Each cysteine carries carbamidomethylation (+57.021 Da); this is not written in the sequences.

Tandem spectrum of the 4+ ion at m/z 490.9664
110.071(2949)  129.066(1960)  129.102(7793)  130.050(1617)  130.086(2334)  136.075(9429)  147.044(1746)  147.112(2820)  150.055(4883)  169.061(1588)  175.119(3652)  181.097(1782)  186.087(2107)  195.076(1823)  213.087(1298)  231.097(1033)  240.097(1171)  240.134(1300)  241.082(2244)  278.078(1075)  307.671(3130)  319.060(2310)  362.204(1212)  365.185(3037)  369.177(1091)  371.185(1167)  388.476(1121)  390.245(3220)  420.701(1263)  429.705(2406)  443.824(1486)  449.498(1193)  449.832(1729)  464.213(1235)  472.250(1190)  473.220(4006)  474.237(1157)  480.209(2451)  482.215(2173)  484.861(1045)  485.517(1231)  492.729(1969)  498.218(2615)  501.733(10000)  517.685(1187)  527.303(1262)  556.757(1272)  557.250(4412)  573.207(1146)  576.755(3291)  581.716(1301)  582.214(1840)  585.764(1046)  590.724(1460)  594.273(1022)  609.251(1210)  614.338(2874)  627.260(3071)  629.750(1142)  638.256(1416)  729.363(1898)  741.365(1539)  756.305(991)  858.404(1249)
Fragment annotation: 110.07 = immonium H, 175.12 = y1, 186.09 = int(GQ), 231.10 = a2, 241.08 = b2-H2O, 307.67 = y5^2, 365.19 = y6^2, 369.18 = b3-H2O, 390.25 = y3, 420.70 = y7-H2O^2, 429.71 = y7^2, 464.21 = y8-H2O^2, 473.22 = y8^2, 492.73 = y9-H2O^2, 498.22 = b4-H2O, 501.73 = y9^2, 527.30 = y4, 556.76 = y10-H2O^2, 557.25 = y10-NH3^2, 585.76 = y11-NH3^2, 594.27 = y11^2, 614.34 = y5, 627.26 = b5-H2O, 729.36 = y6, 756.31 = b6-H2O, 858.40 = y7
Potential peptides: {"EEKEEEGQGSEDSHSKR": 0.99}
Elemental formula: C76H121N25O36
Precursor mass error: -2.1 ppm
Share of listed intensity explained: 46%
From protein: Cupin type-1 domain-containing protein (GLYMA_10G246500, A0A0R0HYM3)
Residues: 172-188
Stretches of unproven order: E1-E6, G7-Q8, S15-K16

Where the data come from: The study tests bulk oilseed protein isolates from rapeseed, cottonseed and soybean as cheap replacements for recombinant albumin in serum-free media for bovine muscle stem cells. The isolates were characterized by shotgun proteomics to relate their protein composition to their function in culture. The digestion used trypsin. Which instrument and fragmentation? Orbitrap Exploris 480 and HCD.